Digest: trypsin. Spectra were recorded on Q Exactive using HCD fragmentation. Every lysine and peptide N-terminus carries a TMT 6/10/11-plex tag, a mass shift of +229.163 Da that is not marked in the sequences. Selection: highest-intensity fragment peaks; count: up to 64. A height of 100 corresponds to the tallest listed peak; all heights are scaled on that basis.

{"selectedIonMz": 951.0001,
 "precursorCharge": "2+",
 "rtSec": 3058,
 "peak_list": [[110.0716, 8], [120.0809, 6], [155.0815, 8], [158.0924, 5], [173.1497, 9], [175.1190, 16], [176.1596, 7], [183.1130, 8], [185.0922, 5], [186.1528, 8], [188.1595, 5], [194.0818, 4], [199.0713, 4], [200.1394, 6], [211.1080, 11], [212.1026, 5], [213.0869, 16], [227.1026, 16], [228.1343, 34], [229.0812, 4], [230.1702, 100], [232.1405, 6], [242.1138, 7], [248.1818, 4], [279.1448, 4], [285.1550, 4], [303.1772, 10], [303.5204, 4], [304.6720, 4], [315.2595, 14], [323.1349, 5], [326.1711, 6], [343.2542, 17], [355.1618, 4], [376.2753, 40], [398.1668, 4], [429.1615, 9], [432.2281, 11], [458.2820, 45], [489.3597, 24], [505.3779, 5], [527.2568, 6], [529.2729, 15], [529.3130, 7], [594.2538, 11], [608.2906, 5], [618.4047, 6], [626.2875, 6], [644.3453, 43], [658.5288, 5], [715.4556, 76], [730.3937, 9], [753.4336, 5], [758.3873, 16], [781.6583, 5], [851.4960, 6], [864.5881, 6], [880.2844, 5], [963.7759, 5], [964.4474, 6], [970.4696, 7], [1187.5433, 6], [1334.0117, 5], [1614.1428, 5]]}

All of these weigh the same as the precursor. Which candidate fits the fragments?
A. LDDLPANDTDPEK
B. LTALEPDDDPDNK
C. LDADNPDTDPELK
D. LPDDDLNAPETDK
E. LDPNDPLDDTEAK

Candidate C. Per candidate, the matched b and y ions number 3 for A, 2 for B, 10 for C, 2 for D and 3 for E.

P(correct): 0.99
What each peak is: 230.1702 (tag ion); 715.4556 (y4); 458.2820 (b2); 644.3453 (b4); 376.2753 (y1); 489.3597 (y2); 343.2542 (b1); 758.3873 (b5); 315.2595 (a1); 429.1615 (internal PDTD); 730.3937 (a5); 529.3130 (b3); 970.4696 (b7); 618.4047 (y3); 398.1668 (internal ADNP)